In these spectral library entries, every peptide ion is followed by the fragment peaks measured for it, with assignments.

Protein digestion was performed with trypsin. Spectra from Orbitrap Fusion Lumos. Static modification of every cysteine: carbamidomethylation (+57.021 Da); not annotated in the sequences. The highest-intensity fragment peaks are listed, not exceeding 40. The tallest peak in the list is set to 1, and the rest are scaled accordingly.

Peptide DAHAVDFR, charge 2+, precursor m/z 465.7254
1. 322.187/1.00 "y_2"
2. 607.318/0.47 "y_5"
3. 110.071/0.42 "immonium H"
4. 744.377/0.38 "y_6"
5. 324.129/0.25 "b_3"
6. 209.103/0.14 "int. AH"
7. 536.282/0.12 "y_4"
8. 845.387/0.12
9. 129.102/0.11
10. 175.119/0.10 "y_1"
11. 395.166/0.10 "b_4"
12. 702.357/0.10
13. 306.120/0.08 "b_3-H2O"
14. 159.076/0.08 "a_2"
15. 305.158/0.06 "y_2-NH3"
16. 181.108/0.06 "int. AH-CO"
17. 609.252/0.05
18. 158.092/0.03 "y_1-NH3"
19. 424.199/0.03
20. 494.234/0.03 "b_5"
21. 120.080/0.03 "immonium F"
22. 815.414/0.03 "y_7"
23. 437.215/0.03 "y_3"
24. 280.139/0.03 "int. AHA"
25. 183.149/0.02
26. 367.172/0.02 "a_4"
27. 825.402/0.02
28. 190.096/0.02
29. 192.076/0.02
30. 420.189/0.02 "y_3-NH3"
31. 610.268/0.02
32. 492.219/0.02
33. 138.065/0.02
34. 187.072/0.02 "b_2"
35. 345.215/0.02
36. 147.113/0.02
37. 324.087/0.02
38. 141.066/0.01
39. 235.106/0.01
40. 351.683/0.01
Est. probability: 0.99

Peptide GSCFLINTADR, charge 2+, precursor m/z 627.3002
1. 689.356/1.00 "y_6"
2. 802.440/0.87 "y_7"
3. 576.272/0.64 "y_5"
4. 949.508/0.61 "y_8"
5. 287.080/0.38 "b_3-H2O"
6. 133.043/0.32 "immonium C(cam)"
7. 175.119/0.22 "y_1"
8. 305.091/0.20 "b_3"
9. 280.111/0.18 "int. CF-CO"
10. 308.106/0.13 "int. CF"
11. 462.230/0.12 "y_4"
12. 196.071/0.12
13. 559.247/0.11 "y_5-NH3"
14. 120.081/0.10 "immonium F"
15. 421.189/0.10 "int. CFL"
16. 361.143/0.09
17. 672.330/0.07 "y_6-NH3"
18. 537.248/0.06 "a_5"
19. 333.156/0.06
20. 1109.536/0.06 "y_9"
21. 138.055/0.06
22. 452.158/0.06 "b_4"
23. 547.231/0.05 "b_5-H2O"
24. 565.244/0.05 "b_5"
25. 424.164/0.05 "a_4"
26. 219.079/0.04
27. 233.164/0.04 "int. FL-CO"
28. 261.158/0.04 "int. FL"
29. 144.076/0.04
30. 921.430/0.04
31. 850.392/0.04
32. 785.412/0.04 "y_7-NH3"
33. 932.485/0.04 "y_8-NH3"
34. 361.188/0.03
35. 520.221/0.03
36. 290.146/0.03 "y_2"
37. 145.060/0.03 "b_2"
38. 259.084/0.03
39. 355.143/0.03
40. 558.261/0.03 "y_5-H2O"
Est. probability: 0.99

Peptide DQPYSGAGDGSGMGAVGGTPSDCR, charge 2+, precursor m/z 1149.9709
1. 335.149/1.00 "y_2"
2. 849.349/0.71 "y_8"
3. 634.259/0.58 "y_5"
4. 1076.476/0.40 "y_11"
5. 1408.585/0.37 "y_15"
6. 244.092/0.34 "b_2"
7. 233.128/0.32 "int. PY-CO"
8. 948.416/0.30 "y_9"
9. 1086.566/0.23
10. 792.323/0.18 "y_7"
11. 261.122/0.18 "int. PY"
12. 133.061/0.15
13. 348.156/0.14 "int. PYS"
14. 648.260/0.14 "b_6"
15. 1709.678/0.13
16. 1019.435/0.11
17. 1580.650/0.10 "y_17"
18. 1207.509/0.10 "y_12"
19. 617.237/0.09 "y_5-NH3"
20. 175.118/0.08 "y_1"
21. 1264.533/0.08 "y_13"
22. 330.146/0.08 "int. PYS-H2O"
23. 831.336/0.08 "y_8-H2O"
24. 735.308/0.07 "y_6"
25. 227.065/0.06 "b_2-NH3"
26. 1028.923/0.06
27. 388.142/0.05
28. 318.122/0.05 "y_2-NH3"
29. 476.211/0.05 "int. QPYS"
30. 1410.617/0.05
31. 1352.551/0.05
32. 387.164/0.05
33. 448.216/0.05
34. 1351.563/0.05 "y_14"
35. 1796.727/0.05
36. 574.229/0.04
37. 204.087/0.04
38. 341.144/0.04 "b_3"
39. 458.201/0.04
40. 1266.536/0.04
Est. probability: 0.99

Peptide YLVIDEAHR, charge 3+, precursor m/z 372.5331
1. 136.076/1.00 "immonium Y"
2. 627.283/0.68 "y_5"
3. 185.165/0.36 "int. LV-CO"
4. 740.367/0.36 "y_6"
5. 512.257/0.28 "y_4"
6. 249.159/0.24 "a_2"
7. 175.119/0.18 "y_1"
8. 383.214/0.16 "y_3"
9. 213.160/0.07 "int. LV"
10. 312.177/0.07 "y_2"
11. 484.222/0.06
12. 119.049/0.06
13. 110.071/0.05 "immonium H"
14. 610.258/0.05 "y_5-NH3"
15. 277.155/0.05 "b_2"
16. 147.113/0.05
17. 196.144/0.05
18. 224.139/0.05
19. 295.150/0.04 "y_2-NH3"
20. 129.102/0.04
21. 839.435/0.04 "y_7"
22. 143.118/0.04
23. 328.187/0.03 "int. VID"
24. 147.044/0.03
25. 130.086/0.03
26. 494.246/0.03 "y_4-H2O"
27. 252.145/0.03
28. 355.179/0.03
29. 247.627/0.03 "y_4-H2O²⁺"
30. 567.252/0.03
31. 229.118/0.02 "int. ID"
32. 723.348/0.02 "y_6-NH3"
33. 453.171/0.02 "int. DEAH"
34. 495.234/0.02 "y_4-NH3"
35. 573.362/0.02
36. 260.196/0.02
37. 366.188/0.02 "y_3-NH3"
38. 209.104/0.02 "int. AH"
39. 245.077/0.02 "int. DE"
40. 246.181/0.02
Est. probability: 0.99

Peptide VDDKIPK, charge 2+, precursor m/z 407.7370
1. 244.165/1.00 "y_2"
2. 472.239/0.77 "int. DDKI"
3. 129.102/0.62 "y_1-H2O"
4. 715.398/0.56 "y_6"
5. 557.292/0.35
6. 600.370/0.32 "y_5"
7. 359.156/0.32 "int. DDK"
8. 454.227/0.28
9. 226.155/0.25 "y_2-H2O"
10. 147.113/0.20 "y_1"
11. 187.107/0.17 "a_2"
12. 175.118/0.16
13. 244.129/0.16 "int. DK"
14. 501.311/0.15
15. 169.097/0.15
16. 215.102/0.15 "b_2"
17. 341.145/0.15
18. 571.309/0.13 "b_5"
19. 357.256/0.12
20. 323.134/0.10
21. 357.204/0.09
22. 130.086/0.09 "y_1-NH3"
23. 226.117/0.09
24. 460.238/0.07
25. 444.245/0.07
26. 553.299/0.07 "b_5-H2O"
27. 485.345/0.07 "y_4"
28. 171.149/0.07
29. 339.201/0.06
30. 110.071/0.05
31. 429.196/0.04
32. 205.099/0.04
33. 197.164/0.04
34. 616.341/0.04
35. 251.156/0.03
36. 330.128/0.03 "b_3"
37. 159.076/0.03
38. 458.222/0.03 "b_4"
39. 411.185/0.03
40. 158.092/0.03
Est. probability: 0.99

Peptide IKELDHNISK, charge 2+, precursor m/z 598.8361
1. 129.102/1.00 "y_1-H2O"
2. 955.480/0.72 "y_8"
3. 1083.578/0.56 "y_9"
4. 937.472/0.24 "y_8-H2O"
5. 826.442/0.22 "y_7"
6. 234.144/0.19 "y_2"
7. 850.436/0.16 "b_7"
8. 713.365/0.13 "y_6"
9. 242.185/0.12 "b_2"
10. 371.227/0.12 "b_3"
11. 722.341/0.11
12. 609.263/0.09
13. 147.112/0.09 "y_1"
14. 963.524/0.08 "b_8"
15. 480.219/0.06 "int. LDHN"
16. 286.139/0.06
17. 461.271/0.06 "y_4"
18. 533.781/0.06 "y_9-NH3²⁺"
19. 130.086/0.05 "y_1-NH3"
20. 452.245/0.05
21. 399.225/0.05
22. 809.394/0.04
23. 478.249/0.04 "y_8²⁺"
24. 1083.570/0.04
25. 178.215/0.04
26. 533.290/0.04 "y_9-H2O²⁺"
27. 590.331/0.04
28. 736.398/0.04 "b_6"
29. 591.258/0.04
30. 272.173/0.04
31. 501.302/0.03
32. 593.295/0.03
33. 469.743/0.03
34. 424.253/0.03
35. 216.134/0.03 "y_2-H2O"
36. 589.835/0.03 "prec-H2O²⁺"
37. 444.284/0.03
38. 883.388/0.03
39. 252.108/0.03 "int. HN"
40. 469.234/0.03 "y_8-H2O²⁺"
Est. probability: 0.99